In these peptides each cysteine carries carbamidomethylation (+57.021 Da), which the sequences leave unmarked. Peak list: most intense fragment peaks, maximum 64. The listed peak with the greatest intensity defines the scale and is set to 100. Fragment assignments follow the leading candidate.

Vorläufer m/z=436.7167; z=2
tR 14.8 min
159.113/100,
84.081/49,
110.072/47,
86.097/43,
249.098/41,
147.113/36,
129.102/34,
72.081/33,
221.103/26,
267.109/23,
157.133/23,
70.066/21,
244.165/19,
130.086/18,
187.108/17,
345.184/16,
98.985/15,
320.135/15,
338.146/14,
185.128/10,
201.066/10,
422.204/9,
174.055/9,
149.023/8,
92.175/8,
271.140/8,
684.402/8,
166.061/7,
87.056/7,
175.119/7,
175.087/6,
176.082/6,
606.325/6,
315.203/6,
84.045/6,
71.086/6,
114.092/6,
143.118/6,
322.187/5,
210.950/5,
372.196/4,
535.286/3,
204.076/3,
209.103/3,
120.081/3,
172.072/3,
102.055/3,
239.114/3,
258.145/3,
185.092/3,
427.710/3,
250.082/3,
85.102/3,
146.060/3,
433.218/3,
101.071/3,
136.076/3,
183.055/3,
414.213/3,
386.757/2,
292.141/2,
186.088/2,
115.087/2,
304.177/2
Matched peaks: imm K-NH3 (84.08), imm H (110.07), imm L/I (86.10), b2-H2O+ (249.10), y1+ (147.11), y1-H2O+ (129.10), b2+ (267.11), y1-NH3+ (130.09), b3-H2O+ (320.14), b3+ (338.15), y3+ (422.20), y5+ (606.33), imm E-H2O (84.05), internal HAL (322.19), y6++ (372.20), y4+ (535.29), a1+ (102.06), a2+ (239.11), parent-H2O++ (427.71), b4-H2O+ (433.22)
Peptide matches:
- EHALGW[Dioxidation]K	highly likely
Elemental formula: C39H57N11O12
Error: +0.0 ppm
Intensity explained: 45%
Bond coverage: 5 of 6
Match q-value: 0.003
From protein: Phosphoribosylamine--glycine ligase (purD, B6ENA9)
Location: 12-18
Protein's organism: Aliivibrio salmonicida

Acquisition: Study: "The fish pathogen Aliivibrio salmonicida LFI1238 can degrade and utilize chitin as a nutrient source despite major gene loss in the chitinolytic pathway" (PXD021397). Species sampled: Aliivibrio salmonicida LFI1238. Sample conditions: strain: LFI1238; medium: minimal medium with 1% beta-chitin as sole carbon source; time: mid-exponential phase. The enzyme used for digestion was trypsin. Precursors were fragmented using HCD; instrument: Q Exactive.